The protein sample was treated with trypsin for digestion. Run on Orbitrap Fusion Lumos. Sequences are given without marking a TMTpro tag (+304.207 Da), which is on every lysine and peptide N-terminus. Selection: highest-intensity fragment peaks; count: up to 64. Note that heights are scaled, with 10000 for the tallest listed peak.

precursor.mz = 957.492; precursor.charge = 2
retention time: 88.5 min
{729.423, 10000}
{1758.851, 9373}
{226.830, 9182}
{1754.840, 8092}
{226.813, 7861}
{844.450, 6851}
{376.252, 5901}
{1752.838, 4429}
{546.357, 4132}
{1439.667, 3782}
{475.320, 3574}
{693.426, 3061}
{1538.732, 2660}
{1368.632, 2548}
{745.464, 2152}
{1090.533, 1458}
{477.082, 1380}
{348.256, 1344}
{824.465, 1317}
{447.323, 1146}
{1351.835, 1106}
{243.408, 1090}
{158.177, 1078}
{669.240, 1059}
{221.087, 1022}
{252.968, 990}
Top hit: AVAFMMDDALLAGER
Probability: 99%
Matched intensity: 49%
Backbone bonds with an ion: 7 of 14
Fragment assignments: 348.26: a1, 376.25: b1, 447.32: a2, 475.32: b2, 546.36: b3, 693.43: b4, 729.42: y7, 824.47: b5, 844.45: y8, 1090.53: y10, 1368.63: y12, 1439.67: y13, 1538.73: y14